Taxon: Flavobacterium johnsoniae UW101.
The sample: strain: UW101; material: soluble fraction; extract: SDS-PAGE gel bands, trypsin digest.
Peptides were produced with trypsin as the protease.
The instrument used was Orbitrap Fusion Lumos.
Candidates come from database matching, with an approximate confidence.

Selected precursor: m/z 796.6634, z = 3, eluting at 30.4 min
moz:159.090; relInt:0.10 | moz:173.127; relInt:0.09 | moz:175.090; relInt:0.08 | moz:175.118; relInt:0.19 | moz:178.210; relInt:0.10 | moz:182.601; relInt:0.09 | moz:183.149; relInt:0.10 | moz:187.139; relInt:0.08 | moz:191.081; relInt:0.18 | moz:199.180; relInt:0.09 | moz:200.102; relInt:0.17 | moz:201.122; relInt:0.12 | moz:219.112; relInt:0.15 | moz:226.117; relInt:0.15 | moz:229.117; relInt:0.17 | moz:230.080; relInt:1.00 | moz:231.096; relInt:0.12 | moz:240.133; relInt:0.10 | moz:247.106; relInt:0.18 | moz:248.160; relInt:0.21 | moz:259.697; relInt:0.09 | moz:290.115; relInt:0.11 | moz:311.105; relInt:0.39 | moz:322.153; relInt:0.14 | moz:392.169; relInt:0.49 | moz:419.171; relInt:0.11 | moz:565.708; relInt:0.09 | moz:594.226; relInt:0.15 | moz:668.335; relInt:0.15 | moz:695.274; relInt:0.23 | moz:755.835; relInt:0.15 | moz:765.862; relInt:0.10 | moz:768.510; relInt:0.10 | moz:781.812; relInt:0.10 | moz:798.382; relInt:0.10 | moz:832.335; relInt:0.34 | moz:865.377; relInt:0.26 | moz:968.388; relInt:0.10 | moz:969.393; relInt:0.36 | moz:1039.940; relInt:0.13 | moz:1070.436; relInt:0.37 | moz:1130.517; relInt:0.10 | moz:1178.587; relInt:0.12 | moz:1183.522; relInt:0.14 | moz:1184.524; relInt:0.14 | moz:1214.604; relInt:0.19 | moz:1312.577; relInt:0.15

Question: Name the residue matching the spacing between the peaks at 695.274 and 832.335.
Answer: The residue matching the gap of 137.061 is histidine (H), residue mass 137.059.

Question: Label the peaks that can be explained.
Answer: y1 +R 175.118, y3 +GC(cam) 392.169, y5 +SN(deam) 594.226, y6 +T 695.274, y7 +H 832.335, y8 +H 969.393, y9 +T 1070.436, y10 +L 1183.522, y13++ +AQQ 755.835, b2 +YM(ox) 311.105, b2-CH4SO 247.106, internal-SMA 290.115, immonium W 159.090, y10 M+1 1184.524

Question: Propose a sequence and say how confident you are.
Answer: YM(ox)YWSMAQQLTHHTSN(deam)GC(cam)R
How sure: 0.95

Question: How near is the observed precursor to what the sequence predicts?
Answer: -8.3 ppm, based on a calculated m/z of 796.6700.